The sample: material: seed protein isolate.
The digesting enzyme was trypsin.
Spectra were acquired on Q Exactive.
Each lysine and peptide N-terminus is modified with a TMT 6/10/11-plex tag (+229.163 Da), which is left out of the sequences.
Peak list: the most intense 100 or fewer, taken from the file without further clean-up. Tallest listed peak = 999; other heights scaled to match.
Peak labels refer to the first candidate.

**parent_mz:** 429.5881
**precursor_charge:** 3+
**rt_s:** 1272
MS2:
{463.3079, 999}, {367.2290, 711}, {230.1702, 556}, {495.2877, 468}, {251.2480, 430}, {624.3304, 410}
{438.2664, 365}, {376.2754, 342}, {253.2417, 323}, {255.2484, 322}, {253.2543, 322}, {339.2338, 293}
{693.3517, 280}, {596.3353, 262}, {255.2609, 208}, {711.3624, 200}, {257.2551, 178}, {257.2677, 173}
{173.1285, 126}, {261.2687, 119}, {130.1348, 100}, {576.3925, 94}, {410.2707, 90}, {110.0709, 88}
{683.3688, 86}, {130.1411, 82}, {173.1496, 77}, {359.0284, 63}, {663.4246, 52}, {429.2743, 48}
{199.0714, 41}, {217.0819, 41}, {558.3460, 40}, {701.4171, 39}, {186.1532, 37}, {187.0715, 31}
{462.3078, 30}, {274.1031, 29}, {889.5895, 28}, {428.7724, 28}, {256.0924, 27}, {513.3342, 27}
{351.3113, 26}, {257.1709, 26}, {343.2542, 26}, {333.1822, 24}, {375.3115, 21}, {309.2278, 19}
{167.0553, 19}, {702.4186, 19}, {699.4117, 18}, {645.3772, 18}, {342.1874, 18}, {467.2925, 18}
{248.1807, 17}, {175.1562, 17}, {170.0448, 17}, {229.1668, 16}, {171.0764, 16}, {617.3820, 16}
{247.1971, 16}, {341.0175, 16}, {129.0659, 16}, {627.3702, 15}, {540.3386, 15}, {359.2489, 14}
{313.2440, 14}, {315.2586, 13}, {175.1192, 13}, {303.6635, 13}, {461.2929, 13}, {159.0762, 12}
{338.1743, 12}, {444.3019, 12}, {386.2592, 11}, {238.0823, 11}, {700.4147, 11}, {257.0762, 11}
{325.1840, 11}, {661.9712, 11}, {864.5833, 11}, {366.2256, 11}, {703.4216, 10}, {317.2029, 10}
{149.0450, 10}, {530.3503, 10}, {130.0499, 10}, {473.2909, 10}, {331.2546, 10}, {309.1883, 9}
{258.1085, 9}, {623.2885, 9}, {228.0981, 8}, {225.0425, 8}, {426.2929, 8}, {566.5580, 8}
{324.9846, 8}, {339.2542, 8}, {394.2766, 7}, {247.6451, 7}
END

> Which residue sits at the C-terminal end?
Lysine (K).

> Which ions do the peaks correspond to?
376.2754 y1+ +K
463.3079 y2+ +S
576.3925 y3+ +I
663.4246 y4+ +S
367.2290 b1+ +H
438.2664 b2+ +A
495.2877 b3+ +G
624.3304 b4+ +E
711.3624 b5+ +S
359.2489 y1-NH3+
303.6635 b4-H2O++
693.3517 b5-H2O+
339.2338 a1+
410.2707 a2+
467.2925 a3+
596.3353 a4+
683.3688 a5+
129.0659 internal AG
159.0762 internal GE-CO
187.0715 internal GE
199.0714 internal ES-H2O
217.0819 internal ES
256.0924 internal GES-H2O
258.1085 internal AGE
274.1031 internal GES
110.0709 imm H
230.1702 cleaved tag
130.1348 reporter ion
130.1411 reporter ion

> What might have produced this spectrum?
HAGESISK (confidence 99%)

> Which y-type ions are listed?
y1, y2, y3 and y4.

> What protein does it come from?
Homoserine dehydrogenase (KIW84_053268, A0A9D4WQ07, Pisum sativum), residues 71 to 78.